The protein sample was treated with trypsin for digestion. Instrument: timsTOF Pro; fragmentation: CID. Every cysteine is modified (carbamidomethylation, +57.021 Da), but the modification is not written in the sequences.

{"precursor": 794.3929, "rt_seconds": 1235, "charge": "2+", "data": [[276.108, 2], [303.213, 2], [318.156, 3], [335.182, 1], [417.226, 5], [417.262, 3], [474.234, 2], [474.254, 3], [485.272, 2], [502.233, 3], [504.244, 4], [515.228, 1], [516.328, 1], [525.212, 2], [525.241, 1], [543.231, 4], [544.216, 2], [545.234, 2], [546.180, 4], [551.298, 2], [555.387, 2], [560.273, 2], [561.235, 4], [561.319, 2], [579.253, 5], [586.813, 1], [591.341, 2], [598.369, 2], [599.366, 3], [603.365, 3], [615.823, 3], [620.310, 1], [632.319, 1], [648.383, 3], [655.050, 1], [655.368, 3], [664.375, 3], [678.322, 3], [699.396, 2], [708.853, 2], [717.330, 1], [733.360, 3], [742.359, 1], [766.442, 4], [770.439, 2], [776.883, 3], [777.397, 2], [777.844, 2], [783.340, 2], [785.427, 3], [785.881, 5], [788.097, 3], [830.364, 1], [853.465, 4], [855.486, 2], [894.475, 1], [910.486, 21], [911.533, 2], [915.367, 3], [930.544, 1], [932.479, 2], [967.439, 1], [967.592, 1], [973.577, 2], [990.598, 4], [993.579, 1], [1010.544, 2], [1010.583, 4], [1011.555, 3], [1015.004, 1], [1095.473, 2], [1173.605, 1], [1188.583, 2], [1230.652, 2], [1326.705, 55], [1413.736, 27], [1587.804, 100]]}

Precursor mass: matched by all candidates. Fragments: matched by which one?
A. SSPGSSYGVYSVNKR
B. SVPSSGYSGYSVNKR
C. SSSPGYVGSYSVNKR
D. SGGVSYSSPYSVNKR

Pick C, SSSPGYVGSYSVNKR.

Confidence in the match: firm, 99%
Peak annotations: 303.213 [y2]; 417.262 [y3]; 516.328 [y4]; 603.365 [y5]; 766.442 [y6]; 853.465 [y7]; 910.486 [y8]; 586.813 [y10²⁺]; 1326.705 [y12]; 1413.736 [y13]; 579.253 [b6]; 678.322 [b7]; 742.359 [y14-NH3²⁺]; 561.235 [b6-H2O]; 717.330 [b8-H2O]; 967.439 [b10-H2O]; 785.881 [parent-NH3²⁺]; 1587.804 [parent]